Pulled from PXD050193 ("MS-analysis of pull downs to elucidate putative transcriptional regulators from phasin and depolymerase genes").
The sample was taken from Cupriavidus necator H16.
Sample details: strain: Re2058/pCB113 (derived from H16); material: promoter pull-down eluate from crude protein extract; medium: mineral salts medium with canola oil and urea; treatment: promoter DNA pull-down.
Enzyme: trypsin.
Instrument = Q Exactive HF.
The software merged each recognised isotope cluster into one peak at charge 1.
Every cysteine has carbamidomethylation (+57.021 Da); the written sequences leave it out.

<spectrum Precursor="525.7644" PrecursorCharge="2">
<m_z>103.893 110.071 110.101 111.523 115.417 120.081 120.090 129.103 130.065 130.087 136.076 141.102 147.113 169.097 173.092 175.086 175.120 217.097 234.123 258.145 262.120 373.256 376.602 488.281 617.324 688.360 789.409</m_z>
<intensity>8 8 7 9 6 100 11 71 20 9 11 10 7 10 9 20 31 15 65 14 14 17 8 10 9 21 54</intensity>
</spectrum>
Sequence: NFTAEDVVR
Probability correct: 99%
Calculated monoisotopic mass: 1049.5142 Da | Mass error: +0.1 ppm | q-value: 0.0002 | From protein: Isocitrate lyase (iclB, Q0K9J7) | Species: Cupriavidus necator | Measured neutral mass: 1049.514 Da
Fragment ions:
| m/z | ion |
|---|---|
| 120.081 | imm. F |
| 234.123 | a2 |
| 789.409 | y7 |
| 175.120 | y1 |
| 688.360 | y6 |
| 373.256 | y3 |
| 262.120 | b2 |
| 488.281 | y4 |
| 617.324 | y5 |
| 173.092 | int TA |